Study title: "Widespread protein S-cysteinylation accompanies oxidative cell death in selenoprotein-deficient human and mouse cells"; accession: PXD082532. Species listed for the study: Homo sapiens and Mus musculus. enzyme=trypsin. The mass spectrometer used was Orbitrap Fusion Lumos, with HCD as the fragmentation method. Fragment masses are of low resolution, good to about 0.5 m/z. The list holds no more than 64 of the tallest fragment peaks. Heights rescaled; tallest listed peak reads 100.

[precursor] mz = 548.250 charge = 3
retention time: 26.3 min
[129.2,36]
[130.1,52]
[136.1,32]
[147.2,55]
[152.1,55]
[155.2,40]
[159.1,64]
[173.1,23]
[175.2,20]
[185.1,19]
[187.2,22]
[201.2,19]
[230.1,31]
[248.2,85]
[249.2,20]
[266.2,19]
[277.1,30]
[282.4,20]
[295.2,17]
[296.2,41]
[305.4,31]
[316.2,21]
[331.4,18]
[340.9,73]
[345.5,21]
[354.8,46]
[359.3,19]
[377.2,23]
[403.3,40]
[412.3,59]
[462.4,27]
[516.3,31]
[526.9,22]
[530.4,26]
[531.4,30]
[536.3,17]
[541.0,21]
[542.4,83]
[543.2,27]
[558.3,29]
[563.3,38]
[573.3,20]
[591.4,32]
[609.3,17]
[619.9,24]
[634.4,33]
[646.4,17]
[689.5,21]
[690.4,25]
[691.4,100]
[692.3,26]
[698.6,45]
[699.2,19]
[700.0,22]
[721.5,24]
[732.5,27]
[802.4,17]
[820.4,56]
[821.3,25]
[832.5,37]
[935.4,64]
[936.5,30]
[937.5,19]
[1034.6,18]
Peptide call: (ac)-HDGKEVDEGAWETK, probability 0.80
Peak assignments: y1 147.2, y2 248.2, y3 377.2, y4 563.3, y4 2+ 282.4, y5 634.4, y6 691.4, y7 820.4, y8 935.4, y9 1034.6, y11 2+ 646.4, y13 2+ 732.5, b2 295.2, b5 609.3, b5 2+ 305.4, b6 2+ 354.8, b7 2+ 412.3, b10 2+ 541.0, b12 2+ 698.6, y1-H2O 129.2, y3-H2O 359.3, y7-H2O 802.4, y10-H2O 2+ 573.3, b2-H2O 277.1, b6-H2O 690.4, b7-H2O 2+ 403.3, b12-H2O 2+ 689.5, a1 152.1, precursor-H2O 3+ 542.4, W immonium 159.1, y6 M+1 692.3, y7 M+1 821.3, y8 M+1 936.5